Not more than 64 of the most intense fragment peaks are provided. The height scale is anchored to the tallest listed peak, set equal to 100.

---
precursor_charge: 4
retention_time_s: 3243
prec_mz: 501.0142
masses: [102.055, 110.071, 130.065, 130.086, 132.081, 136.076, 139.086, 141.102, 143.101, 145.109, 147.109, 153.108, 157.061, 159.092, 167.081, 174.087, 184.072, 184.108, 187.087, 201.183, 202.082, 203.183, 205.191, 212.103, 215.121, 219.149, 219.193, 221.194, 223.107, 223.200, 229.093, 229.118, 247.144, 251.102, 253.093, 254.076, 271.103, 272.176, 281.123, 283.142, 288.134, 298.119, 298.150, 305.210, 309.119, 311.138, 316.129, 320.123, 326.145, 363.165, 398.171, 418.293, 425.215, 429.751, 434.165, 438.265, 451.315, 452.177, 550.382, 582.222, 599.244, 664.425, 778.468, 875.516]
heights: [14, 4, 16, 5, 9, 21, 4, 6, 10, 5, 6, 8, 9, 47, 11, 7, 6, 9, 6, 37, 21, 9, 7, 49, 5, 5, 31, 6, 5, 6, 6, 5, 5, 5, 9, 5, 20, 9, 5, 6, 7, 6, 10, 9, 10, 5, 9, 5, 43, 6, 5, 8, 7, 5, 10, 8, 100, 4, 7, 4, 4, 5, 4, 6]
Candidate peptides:
#1 NSSYFVEWIPNNVK(itraq8) 99%
Modified residues: an iTRAQ 8-plex tag on K14 | Molecular formula: C86[13C]7H137N22[15N]O26 | Monoisotopic mass: 2000.0310 Da | Precursor error: -1.7 ppm | Share of listed intensity explained: 48% | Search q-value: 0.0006 | Measured neutral mass: 2000.028 Da | Order not shown by the fragments: N1-S2, S3-Y4, V6-I9
Peaks accounted for:
102.055	E immonium
136.076	Y immonium
159.092	W immonium
174.087	a(2)
184.072	b(2)-H2O
202.082	b(2)
271.103	b(3)-H2O
305.210	tag ion
326.145	PNN internal
398.171	SYF internal
425.215	PNNV internal
429.751	y(5)-NH3 2+
434.165	b(4)-H2O
438.265	y(5) 2+
451.315	y(1)
452.177	b(4)
550.382	y(2)
582.222	b(5)-NH3
599.244	b(5)
664.425	y(3)
778.468	y(4)
875.516	y(5)

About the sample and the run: Protease: trypsin. Spectra were acquired on Q Exactive.